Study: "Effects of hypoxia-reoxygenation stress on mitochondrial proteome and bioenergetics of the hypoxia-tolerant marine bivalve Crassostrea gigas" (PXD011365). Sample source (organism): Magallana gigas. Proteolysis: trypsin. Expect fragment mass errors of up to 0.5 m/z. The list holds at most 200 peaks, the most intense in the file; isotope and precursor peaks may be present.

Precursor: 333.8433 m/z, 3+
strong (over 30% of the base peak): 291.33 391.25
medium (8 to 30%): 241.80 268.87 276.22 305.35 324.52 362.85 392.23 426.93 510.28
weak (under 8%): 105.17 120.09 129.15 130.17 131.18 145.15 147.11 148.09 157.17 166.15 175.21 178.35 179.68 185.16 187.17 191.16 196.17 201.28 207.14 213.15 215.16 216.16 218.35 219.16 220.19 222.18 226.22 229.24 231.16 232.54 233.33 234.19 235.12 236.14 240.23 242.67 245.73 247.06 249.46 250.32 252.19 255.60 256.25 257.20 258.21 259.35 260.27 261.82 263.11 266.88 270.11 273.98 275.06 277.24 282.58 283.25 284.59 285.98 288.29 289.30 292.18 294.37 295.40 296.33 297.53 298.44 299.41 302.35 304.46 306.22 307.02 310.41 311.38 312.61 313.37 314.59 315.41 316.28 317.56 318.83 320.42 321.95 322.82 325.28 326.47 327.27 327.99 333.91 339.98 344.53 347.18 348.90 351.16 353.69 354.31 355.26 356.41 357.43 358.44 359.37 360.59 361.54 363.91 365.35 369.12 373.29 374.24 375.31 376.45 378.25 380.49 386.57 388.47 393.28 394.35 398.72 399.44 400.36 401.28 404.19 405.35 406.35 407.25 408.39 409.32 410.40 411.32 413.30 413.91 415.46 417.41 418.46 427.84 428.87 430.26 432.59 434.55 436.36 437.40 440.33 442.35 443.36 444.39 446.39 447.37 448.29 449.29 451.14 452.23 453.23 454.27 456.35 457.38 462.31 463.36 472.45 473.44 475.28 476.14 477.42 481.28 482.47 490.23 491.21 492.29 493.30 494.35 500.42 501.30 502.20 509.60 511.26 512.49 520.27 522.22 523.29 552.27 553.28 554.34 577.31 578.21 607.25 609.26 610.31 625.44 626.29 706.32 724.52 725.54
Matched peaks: 147.11 y1 +K; 391.25 y3 +DE; 196.17 y3++; 490.23 y4 +V; 245.73 y4++; 426.93 y7++ +KSF; 510.28 b4; 305.35 b5++ +V; 129.15 y1-H2O; 276.22 y2 or b2; 362.85 y6++ or b6++; 327.99 precursor-H2O+++; 392.23 y3 isotope; 491.21 y4 isotope; 511.26 b4 isotope
Putative peptide: FKSFVDEK 0.99
Chemical formula: C47H70N10O14; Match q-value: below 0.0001